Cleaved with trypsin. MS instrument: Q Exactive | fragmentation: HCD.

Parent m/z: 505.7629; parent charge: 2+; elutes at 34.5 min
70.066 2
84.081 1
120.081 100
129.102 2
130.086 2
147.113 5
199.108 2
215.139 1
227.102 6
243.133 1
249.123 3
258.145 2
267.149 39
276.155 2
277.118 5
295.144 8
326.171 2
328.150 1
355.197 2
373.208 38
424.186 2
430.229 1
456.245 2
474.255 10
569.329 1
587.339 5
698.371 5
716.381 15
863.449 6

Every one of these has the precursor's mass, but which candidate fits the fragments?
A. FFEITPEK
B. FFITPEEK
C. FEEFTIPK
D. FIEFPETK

It's A: FFEITPEK. b and y ions matched in the spectrum: 9 for A, 5 for B, 3 for C and 3 for D.

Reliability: 0.99
Interpreted peaks: Imm-F = 120.08, a2 = 267.15, y3 = 373.21, y6 = 716.38, y4 = 474.26, b2 = 295.14, internal PE = 227.10, y7 = 863.45, y6-H2O = 698.37, y5 = 587.34, y1 = 147.11, internal FE = 277.12, internal FE-CO = 249.12, y2 = 276.16, y3-H2O = 355.20, internal TP = 199.11, y1-H2O = 129.10, Imm-P = 70.07, b3 = 424.19, y2-H2O = 258.15, y4-H2O = 456.25, y1-NH3 = 130.09, y5-H2O = 569.33, internal TPE = 328.15, internal IT = 215.14, Imm-K-NH3 = 84.08, internal EI = 243.13